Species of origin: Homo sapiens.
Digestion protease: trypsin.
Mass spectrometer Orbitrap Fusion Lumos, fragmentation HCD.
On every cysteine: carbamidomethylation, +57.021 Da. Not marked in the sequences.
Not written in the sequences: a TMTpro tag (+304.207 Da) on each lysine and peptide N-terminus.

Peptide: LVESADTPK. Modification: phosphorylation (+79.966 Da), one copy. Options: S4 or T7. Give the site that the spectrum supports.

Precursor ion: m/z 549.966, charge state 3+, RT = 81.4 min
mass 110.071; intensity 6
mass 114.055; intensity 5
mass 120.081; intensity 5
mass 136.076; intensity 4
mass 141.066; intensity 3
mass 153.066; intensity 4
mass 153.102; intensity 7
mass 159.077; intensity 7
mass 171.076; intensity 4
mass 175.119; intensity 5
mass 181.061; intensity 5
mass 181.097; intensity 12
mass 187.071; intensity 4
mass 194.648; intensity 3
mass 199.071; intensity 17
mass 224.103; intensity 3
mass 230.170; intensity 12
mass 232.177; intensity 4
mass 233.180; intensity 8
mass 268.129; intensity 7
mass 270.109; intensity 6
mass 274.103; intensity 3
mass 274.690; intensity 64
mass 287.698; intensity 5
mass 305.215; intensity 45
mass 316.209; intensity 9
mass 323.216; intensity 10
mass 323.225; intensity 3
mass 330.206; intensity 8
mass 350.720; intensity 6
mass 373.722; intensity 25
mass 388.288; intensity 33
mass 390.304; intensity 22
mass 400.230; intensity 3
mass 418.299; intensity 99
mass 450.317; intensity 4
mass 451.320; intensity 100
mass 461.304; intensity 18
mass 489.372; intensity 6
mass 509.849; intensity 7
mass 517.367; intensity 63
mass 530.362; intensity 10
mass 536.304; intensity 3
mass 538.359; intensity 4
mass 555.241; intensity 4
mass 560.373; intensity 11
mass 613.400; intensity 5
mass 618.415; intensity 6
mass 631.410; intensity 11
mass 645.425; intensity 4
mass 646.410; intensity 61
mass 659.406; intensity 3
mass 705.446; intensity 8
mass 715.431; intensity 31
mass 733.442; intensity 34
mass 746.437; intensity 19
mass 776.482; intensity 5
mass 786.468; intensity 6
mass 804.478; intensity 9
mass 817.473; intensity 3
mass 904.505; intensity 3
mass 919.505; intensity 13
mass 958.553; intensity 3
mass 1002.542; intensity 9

Agreement with b(4) at 733.442, b(5) at 804.478 and b(6) at 919.505 is found for T7 but not for S4. Assigned site T7: LVESADT[Phospho]PK.

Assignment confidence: secure, 99%
Fragment ions: 141.066 internal-SA-H2O; 159.077 internal-SA; 187.071 internal-AD; 274.103 internal-SAD; 274.690 y(2) 2+; 305.215 whole tag; 316.209 y(3)-H3PO4 2+; 373.722 y(4)-H3PO4 2+; 390.304 a(1); 418.299 b(1); 451.320 y(1); 489.372 a(2); 517.367 b(2); 530.362 y(2)-H2O; 618.415 a(3); 631.410 y(3)-H3PO4; 646.410 b(3); 705.446 a(4); 715.431 b(4)-H2O; 733.442 b(4); 746.437 y(4)-H3PO4; 776.482 a(5); 786.468 b(5)-H2O; 804.478 b(5); 817.473 y(5)-H3PO4; 904.505 y(6)-H3PO4; 919.505 b(6); 1002.542 b(7)-H3PO4